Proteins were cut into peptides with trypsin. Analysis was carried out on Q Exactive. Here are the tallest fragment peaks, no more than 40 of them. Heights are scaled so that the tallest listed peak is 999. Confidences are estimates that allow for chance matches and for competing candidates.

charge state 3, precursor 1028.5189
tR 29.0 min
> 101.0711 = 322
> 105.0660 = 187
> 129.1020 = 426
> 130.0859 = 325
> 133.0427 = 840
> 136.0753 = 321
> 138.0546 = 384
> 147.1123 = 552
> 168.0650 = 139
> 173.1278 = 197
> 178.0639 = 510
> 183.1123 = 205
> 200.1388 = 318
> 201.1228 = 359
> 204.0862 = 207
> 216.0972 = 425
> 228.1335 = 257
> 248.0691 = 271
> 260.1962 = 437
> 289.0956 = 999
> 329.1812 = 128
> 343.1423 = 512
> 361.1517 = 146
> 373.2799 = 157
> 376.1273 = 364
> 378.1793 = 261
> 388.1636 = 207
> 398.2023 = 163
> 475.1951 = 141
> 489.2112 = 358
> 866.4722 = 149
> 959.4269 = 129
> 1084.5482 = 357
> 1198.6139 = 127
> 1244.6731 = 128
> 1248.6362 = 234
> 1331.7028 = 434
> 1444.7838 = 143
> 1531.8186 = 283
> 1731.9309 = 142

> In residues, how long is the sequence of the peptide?
It has 27 residues.

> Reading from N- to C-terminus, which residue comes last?
Lysine (K)

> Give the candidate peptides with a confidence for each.
LSC(+57.02)QVTNLGTYDSLSISWTRQNGEILK (99%)

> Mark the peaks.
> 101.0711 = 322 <imm Q>
> 105.0660 = 187 <?>
> 129.1020 = 426 <y1-18>
> 130.0859 = 325 <y1-17>
> 133.0427 = 840 <imm C(cam)>
> 136.0753 = 321 <imm Y>
> 138.0546 = 384 <?>
> 147.1123 = 552 <y1>
> 168.0650 = 139 <?>
> 173.1278 = 197 <a2>
> 178.0639 = 510 <?>
> 183.1123 = 205 <b2-18>
> 200.1388 = 318 <internal-QV-28>
> 201.1228 = 359 <b2>
> 204.0862 = 207 <?>
> 216.0972 = 425 <internal-TN>
> 228.1335 = 257 <internal-QV>
> 248.0691 = 271 <internal-SC(+57.02)>
> 260.1962 = 437 <y2>
> 289.0956 = 999 <internal-C(+57.02)Q>
> 329.1812 = 128 <internal-QVT>
> 343.1423 = 512 <b3-18>
> 361.1517 = 146 <b3>
> 373.2799 = 157 <y3>
> 376.1273 = 364 <internal-SC(+57.02)Q>
> 378.1793 = 261 <?>
> 388.1636 = 207 <internal-C(+57.02)QV>
> 398.2023 = 163 <?>
> 475.1951 = 141 <internal-SC(+57.02)QV>
> 489.2112 = 358 <b4>
> 866.4722 = 149 <y15^2>
> 959.4269 = 129 <?>
> 1084.5482 = 357 <y19^2>
> 1198.6139 = 127 <?>
> 1244.6731 = 128 <y10>
> 1248.6362 = 234 <y22^2>
> 1331.7028 = 434 <y11>
> 1444.7838 = 143 <y12>
> 1531.8186 = 283 <y13>
> 1731.9309 = 142 <y15>